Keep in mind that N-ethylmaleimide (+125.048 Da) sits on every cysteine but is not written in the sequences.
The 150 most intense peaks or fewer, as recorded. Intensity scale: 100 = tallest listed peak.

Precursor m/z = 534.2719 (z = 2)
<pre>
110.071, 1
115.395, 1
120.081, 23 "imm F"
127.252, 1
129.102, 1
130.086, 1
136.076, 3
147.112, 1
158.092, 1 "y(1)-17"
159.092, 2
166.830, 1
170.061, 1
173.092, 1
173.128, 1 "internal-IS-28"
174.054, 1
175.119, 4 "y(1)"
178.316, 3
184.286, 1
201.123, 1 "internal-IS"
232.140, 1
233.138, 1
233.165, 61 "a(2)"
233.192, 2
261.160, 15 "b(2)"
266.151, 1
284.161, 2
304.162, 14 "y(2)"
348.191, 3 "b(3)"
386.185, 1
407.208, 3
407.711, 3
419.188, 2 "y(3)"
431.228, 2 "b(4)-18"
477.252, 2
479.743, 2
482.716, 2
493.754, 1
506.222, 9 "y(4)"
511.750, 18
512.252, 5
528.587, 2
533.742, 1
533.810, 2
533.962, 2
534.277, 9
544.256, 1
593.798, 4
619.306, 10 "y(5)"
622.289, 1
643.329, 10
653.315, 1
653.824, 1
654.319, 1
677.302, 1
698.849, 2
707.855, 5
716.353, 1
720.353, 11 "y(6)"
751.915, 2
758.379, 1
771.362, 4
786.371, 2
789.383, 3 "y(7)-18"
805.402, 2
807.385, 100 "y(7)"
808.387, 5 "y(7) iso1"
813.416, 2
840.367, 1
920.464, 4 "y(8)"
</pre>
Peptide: FISTISDER - 0.99
Mods: none
Monoisotopic mass: 1066.5295 Da
Error: -0.2 ppm
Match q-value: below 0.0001
Precursor neutral mass: 1066.529 Da
Order not fixed by the main ion series: none

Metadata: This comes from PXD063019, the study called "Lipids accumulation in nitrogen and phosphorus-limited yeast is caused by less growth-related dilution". Species in the dataset: Yarrowia lipolytica and Rhodotorula toruloides. Sample conditions: strain: IFO0880; material: cells; method: label-free data-dependent acquisition, Orbitrap Fusion Lumos. Peptides were produced with trypsin as the protease. MS2 fragmentation method: HCD.